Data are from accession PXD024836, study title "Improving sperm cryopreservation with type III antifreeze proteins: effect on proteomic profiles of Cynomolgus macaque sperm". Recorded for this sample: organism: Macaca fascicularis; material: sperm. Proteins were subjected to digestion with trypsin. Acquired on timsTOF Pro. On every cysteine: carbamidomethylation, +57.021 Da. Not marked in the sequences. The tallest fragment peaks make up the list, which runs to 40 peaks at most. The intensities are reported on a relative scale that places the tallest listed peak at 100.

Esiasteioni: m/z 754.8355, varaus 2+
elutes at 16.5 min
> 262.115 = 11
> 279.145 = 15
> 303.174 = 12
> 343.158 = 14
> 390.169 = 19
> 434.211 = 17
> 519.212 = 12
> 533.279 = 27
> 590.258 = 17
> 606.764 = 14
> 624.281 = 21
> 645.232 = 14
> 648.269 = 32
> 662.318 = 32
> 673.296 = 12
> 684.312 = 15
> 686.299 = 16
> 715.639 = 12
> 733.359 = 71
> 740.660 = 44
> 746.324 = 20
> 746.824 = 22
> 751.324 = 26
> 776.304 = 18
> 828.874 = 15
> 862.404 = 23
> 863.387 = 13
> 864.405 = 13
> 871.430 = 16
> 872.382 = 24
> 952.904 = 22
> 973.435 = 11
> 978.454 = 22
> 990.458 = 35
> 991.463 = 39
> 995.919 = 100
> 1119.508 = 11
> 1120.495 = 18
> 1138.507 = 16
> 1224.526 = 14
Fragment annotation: y2 (303.174), y3 (434.211), y4 (533.279), y5 (662.318), y6 (733.359), y7 (862.404), y8 (990.458), y9 (1119.508), y10²⁺ (624.281), b2 (262.115), b3 (390.169), b4 (519.212), b6 (776.304), y8-NH3 (973.435), prec-NH3²⁺ (746.324), prec-NH3²⁺ 13C (746.824), y8 13C (991.463)
Leading candidate: FNQEQEAEVMQR
Assignment confidence: firm
Elemental formula: C62H97N19O23S; Precursor mass error: -10.7 ppm; Bonds covered: 9 of 11; Observed mass: 1507.656 Da